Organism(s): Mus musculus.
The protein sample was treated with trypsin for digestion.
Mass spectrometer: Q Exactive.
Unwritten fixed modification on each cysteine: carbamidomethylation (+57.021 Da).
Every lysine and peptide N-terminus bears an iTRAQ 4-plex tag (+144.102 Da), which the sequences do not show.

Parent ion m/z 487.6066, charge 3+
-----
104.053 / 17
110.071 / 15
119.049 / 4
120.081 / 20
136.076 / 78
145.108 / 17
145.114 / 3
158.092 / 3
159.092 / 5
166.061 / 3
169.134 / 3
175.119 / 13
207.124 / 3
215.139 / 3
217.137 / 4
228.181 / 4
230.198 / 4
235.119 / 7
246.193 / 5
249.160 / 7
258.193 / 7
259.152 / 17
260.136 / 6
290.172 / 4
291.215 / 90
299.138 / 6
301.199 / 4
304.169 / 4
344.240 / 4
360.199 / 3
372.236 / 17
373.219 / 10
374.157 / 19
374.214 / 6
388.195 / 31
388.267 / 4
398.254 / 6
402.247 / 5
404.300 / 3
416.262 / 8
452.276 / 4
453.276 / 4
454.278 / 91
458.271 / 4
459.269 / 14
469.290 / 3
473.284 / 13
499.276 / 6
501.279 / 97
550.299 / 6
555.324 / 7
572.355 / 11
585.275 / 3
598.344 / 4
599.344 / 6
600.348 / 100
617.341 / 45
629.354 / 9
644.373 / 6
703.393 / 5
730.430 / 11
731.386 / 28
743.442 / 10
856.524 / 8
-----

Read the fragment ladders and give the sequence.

For precursor m/z 487.6066 and charge 3+: neutral mass 1459.798 Da.

y ions in order from the C-terminus, measured from water plus a proton (19.018):
y1 291.215: +272.197 = K(+144.10)
y2 454.278: +163.063 = Y
y3 617.341: +163.063 = Y
y4 730.430: +113.089 = L/I
Difference between MH+ and the last y ion: 730.38 = an unread stretch

b series read N-terminus first; origin at a proton (1.007):
b1 259.152: +258.145 = N with the terminal +144.10
b2 372.236: +113.084 = L/I
b3 501.279: +129.043 = E
b4 600.348: +99.069 = V
b5 731.386: +131.038 = M

The matched sequence, NLEVMLYYK, has a theoretical mass of 1459.799 Da. Caveat: nothing in these steps tells L from I.

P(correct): 99%
Peaks accounted for: 291.215 [y_1] | 454.278 [y_2] | 617.341 [y_3] | 730.430 [y_4] | 259.152 [b_1] | 372.236 [b_2] | 501.279 [b_3] | 600.348 [b_4] | 731.386 [b_5] | 344.240 [a_2] | 473.284 [a_3] | 572.355 [a_4] | 703.393 [a_5] | 104.053 [imm M] | 136.076 [imm Y] | 145.108 [whole tag]